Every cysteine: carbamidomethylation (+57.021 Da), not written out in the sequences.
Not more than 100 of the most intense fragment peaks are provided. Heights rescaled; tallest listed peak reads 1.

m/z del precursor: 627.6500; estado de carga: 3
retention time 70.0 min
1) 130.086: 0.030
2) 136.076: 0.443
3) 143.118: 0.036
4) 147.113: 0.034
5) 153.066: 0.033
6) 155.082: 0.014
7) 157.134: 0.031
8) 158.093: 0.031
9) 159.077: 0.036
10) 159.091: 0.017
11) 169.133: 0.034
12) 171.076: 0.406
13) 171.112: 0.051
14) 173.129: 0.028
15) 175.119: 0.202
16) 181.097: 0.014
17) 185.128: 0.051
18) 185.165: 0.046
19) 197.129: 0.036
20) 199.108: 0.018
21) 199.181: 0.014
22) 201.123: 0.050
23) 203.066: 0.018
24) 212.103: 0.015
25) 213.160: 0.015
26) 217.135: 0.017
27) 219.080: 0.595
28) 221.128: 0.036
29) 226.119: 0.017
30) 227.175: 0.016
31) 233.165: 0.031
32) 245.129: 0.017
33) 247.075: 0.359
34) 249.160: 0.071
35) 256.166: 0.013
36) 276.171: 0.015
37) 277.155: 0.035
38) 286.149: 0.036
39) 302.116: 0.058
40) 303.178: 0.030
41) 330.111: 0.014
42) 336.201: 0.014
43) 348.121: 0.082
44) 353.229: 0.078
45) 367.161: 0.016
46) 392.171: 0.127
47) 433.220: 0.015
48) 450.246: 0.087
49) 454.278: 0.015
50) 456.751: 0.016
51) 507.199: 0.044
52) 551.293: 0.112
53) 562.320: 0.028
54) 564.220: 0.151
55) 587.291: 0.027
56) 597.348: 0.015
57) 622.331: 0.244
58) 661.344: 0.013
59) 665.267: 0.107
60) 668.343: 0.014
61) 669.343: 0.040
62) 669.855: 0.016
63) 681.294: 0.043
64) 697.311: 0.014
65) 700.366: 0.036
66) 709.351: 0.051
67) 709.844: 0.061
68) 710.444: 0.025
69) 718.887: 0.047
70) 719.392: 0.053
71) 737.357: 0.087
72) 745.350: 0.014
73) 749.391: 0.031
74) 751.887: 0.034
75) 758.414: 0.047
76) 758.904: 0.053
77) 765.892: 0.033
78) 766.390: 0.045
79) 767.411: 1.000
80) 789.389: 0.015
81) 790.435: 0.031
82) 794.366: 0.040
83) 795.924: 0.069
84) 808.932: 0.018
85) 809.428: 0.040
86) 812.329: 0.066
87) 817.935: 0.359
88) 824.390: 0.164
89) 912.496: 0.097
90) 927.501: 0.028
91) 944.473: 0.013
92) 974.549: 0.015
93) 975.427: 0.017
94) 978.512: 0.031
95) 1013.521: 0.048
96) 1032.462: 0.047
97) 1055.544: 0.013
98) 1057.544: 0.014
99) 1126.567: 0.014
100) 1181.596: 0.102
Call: DMTPVRPFLSDATFQR
Probability correct: 99%
PTMs: none; Molecular formula: C83H129N23O25S; Intensity explained: 58%; Bond coverage: 12 of 15; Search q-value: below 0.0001; Protein match: Tim44-like domain-containing protein (MXAN_3756, Q1D5Y5); Taxon: Myxococcus xanthus
Ions assigned:
  175.119 y1
  303.178 y2
  450.246 y3
  551.293 y4
  622.331 y5
  737.357 y6
  824.390 y7
  1181.596 y10
  718.887 y12²⁺
  767.411 y13²⁺
  817.935 y14²⁺
  247.075 b2
  348.121 b3
  944.473 b8
  1057.544 b9
  158.093 y1-NH3
  286.149 y2-NH3
  433.220 y3-NH3
  758.414 y13-H2O²⁺
  758.904 y13-NH3²⁺
  808.932 y14-H2O²⁺
  809.428 y14-NH3²⁺
  330.111 b3-H2O
  1126.567 b10-H2O
  219.080 a2
  169.133 PV-CO internal
  171.112 TP-CO internal
  173.129 LS-CO internal
  181.097 TP-H2O internal
  197.129 PV internal
  199.108 TP internal
  201.123 LS internal
  203.066 SD internal
  217.135 PF-CO internal
  245.129 PF internal
  353.229 PVR internal
  454.278 TPVR internal
  597.348 PVRPF internal
  719.392 y12²⁺ M+1

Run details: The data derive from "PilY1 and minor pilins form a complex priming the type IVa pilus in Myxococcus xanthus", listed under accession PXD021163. The sample originates from Myxococcus xanthus DK 1622. enzyme=trypsin. The experiment used Q Exactive as its mass spectrometer.